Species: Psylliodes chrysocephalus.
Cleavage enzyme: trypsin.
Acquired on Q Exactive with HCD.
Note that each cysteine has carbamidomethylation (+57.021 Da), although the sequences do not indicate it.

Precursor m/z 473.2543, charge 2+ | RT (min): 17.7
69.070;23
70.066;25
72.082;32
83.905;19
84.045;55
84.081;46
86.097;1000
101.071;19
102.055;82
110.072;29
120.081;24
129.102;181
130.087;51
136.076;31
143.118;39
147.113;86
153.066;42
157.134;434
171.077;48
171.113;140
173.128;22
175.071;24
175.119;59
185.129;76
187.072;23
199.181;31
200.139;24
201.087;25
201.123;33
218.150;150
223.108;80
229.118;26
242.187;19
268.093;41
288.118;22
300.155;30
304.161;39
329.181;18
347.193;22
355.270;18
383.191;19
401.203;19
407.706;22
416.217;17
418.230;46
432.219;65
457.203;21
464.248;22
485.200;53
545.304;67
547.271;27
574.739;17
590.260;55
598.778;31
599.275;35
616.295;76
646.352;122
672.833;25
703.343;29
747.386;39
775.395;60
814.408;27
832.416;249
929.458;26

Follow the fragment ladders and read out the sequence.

Given a precursor m/z of 473.2543 and a charge of 2+, the neutral mass equals 944.494 Da.

y ladder, read from the C-terminal end, beginning with water plus a proton (19.018):
y1 175.119: +156.101 = R
y2 304.161: +129.042 = E
y3 432.219: +128.058 = Q
y4 545.304: +113.085 = L/I
y5 646.352: +101.048 = T
y6 775.395: +129.043 = E
y7 832.416: +57.021 = G
MH+ - last y ion: 113.09 = L/I

b series, read from the N-terminus, starting from a proton (1.007):
b2 171.113: +170.106 = a mass that would fit A + V, or G + L/I
b3 300.155: +129.042 = E
b4 401.203: +101.048 = T

Match = IGETLQER, mass (calc.) = 944.493 Da. The ladders do not distinguish L from I.

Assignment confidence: 0.99
Peak labels: 84.045 -> E-H2O immonium | 86.097 -> L/I immonium | 101.071 -> Q immonium | 102.055 -> E immonium | 143.118 -> a2 | 171.113 -> b2 | 175.119 -> y1 | 187.072 -> int. GE | 288.118 -> int. GET | 300.155 -> b3 | 304.161 -> y2 | 383.191 -> b4-H2O | 401.203 -> b4 | 407.706 -> y7-H2O^2 | 432.219 -> y3 | 464.248 -> precursor-H2O^2 | 545.304 -> y4 | 646.352 -> y5 | 775.395 -> y6 | 814.408 -> y7-H2O | 832.416 -> y7